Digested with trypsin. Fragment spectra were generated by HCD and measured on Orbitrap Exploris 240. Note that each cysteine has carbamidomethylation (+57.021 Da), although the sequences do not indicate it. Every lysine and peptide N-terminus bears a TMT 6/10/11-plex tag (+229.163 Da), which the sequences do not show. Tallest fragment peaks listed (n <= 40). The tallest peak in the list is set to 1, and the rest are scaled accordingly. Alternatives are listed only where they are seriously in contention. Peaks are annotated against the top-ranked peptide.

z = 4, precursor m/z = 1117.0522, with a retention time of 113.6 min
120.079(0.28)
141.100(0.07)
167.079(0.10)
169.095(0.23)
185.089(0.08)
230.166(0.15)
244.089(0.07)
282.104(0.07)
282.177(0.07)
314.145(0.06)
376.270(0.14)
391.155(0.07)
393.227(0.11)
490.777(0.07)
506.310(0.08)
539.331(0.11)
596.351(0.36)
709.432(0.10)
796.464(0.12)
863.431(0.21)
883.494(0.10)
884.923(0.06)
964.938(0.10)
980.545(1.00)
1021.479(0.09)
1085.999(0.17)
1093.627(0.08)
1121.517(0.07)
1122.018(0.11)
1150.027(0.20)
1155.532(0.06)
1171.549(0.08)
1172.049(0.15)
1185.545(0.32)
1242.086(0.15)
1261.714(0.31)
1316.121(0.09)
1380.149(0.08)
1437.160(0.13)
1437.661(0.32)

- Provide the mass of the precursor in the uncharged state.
  4464.180 Da, found by subtracting 1.00728 from the m/z and multiplying the difference by 4.

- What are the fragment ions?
  120.079: immonium F; 141.100: int. PA-CO; 167.079: int. PS-H2O; 169.095: int. PA; 185.089: int. PS; 230.166: cleaved tag; 244.089: int. QD; 282.177: int. PAL; 376.270: y1; 391.155: int. FQD; 393.227: b1; 490.777: y7 2+; 506.310: b2; 539.331: y2; 596.351: y3; 709.432: y4; 796.464: y5; 863.431: b5; 883.494: y6; 884.923: b12 2+; 964.938: b13 2+; 980.545: y7; 1021.479: b14 2+; 1085.999: b15 2+; 1093.627: y8; 1121.517: b16 2+; 1122.018: b16 2+ isotope; 1150.027: b17 2+; 1155.532: b7; 1185.545: b18 2+; 1242.086: b19 2+; 1261.714: y10; 1437.160: b22 2+; 1437.661: b22 2+ isotope

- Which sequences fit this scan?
  YLNQDYETLRNECLEAGALFQDPSFPALPSSLGYK - very strong

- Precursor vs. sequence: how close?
  Theory gives m/z 1117.0661; the error is then -12.5 ppm.

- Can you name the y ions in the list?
  y1, y2, y3, y4, y5, y6, y7, y8 and y10.